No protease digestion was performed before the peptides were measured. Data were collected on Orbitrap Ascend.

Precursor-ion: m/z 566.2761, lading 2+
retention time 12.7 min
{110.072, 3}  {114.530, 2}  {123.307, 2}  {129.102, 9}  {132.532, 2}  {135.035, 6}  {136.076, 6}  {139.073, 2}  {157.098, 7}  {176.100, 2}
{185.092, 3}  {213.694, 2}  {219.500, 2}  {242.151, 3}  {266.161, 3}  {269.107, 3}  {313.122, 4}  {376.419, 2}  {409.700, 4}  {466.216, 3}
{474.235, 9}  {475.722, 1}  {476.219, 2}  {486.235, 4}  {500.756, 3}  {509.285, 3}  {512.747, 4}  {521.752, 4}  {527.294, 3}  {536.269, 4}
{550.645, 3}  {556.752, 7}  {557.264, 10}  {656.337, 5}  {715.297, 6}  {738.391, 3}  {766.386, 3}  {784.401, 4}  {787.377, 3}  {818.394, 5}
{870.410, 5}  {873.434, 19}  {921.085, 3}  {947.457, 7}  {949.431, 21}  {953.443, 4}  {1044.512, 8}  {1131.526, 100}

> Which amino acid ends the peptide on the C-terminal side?
It is alanine (A).

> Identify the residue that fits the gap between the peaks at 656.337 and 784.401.
Subtraction gives 128.064, which matches the residue mass of glutamine (Q) (128.059).

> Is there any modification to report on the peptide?
The answer is no.

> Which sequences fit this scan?
SPYQEHKTAA
Posterior probability: 99%

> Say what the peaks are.
immonium H at 110.072; immonium Y at 136.076; a2 at 157.098; b2 at 185.092; y8++ at 474.235; b4 at 476.219; b8++ at 486.235; y5-H2O at 509.285; b9-H2O++ at 512.747; b9++ at 521.752; y5 at 527.294; p-H2O++ at 557.264; y6 at 656.337; y7-H2O at 766.386; y7 at 784.401; b7 at 870.410; y8 at 947.457; b8-H2O at 953.443; y9 at 1044.512